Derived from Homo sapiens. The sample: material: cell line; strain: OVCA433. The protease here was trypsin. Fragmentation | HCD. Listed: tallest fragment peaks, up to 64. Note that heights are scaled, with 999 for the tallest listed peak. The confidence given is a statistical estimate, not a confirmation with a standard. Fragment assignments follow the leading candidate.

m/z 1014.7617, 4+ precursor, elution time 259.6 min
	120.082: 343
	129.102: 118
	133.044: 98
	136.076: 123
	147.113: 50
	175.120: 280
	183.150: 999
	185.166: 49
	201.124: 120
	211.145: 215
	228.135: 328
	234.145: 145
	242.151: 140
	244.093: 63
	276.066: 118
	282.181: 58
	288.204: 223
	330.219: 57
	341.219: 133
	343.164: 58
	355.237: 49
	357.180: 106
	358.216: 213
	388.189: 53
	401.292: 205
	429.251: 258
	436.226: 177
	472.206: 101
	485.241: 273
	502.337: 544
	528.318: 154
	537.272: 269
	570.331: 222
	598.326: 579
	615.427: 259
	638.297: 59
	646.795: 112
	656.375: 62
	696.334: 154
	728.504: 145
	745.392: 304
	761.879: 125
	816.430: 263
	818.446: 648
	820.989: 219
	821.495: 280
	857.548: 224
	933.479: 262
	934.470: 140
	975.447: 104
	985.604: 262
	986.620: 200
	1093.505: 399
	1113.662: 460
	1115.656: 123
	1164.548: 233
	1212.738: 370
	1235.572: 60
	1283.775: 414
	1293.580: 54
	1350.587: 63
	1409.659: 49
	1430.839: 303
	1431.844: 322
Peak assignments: 120.082 = Imm-F, 129.102 = y1-H2O, 133.044 = Imm-C(cam), 147.113 = y1, 228.135 = b2, 234.145 = y2, 282.181 = int(PAL), 341.219 = b3, 343.164 = int(VQD), 355.237 = int(IQL), 357.180 = int(QDL), 436.226 = y4, 472.206 = int(QDLD), 537.272 = y5, 818.446 = y8, 933.479 = y9, 975.447 = b9, 1093.505 = y10, 1164.548 = y11, 1235.572 = y12, 1293.580 = b12-NH3, 1409.659 = b13
Peptide: INLTGEMDTFSTVISSSIQLLVQDLDAAC[Carbamidomethyl]DPALTAMSK
Est. probability: 0.90
Modified residues: carbamidomethylation on C29
Elemental formula: C173H287N43O62S3
Calculated mass: 4054.9789 Da
Precursor mass error: +9.6 ppm
Matched intensity: 28%
Bonds covered: 13 of 37
Source protein: Vacuolar protein sorting-associated protein 53 homolog (VPS53, Q5VIR6)
Protein positions: 585-622
Taxon: Homo sapiens
Precursor neutral mass: 4055.018 Da
Residues the ladder does not order: I1-N2, T4-T9, F10-V13, I14-D26, P31-L33, A35-M36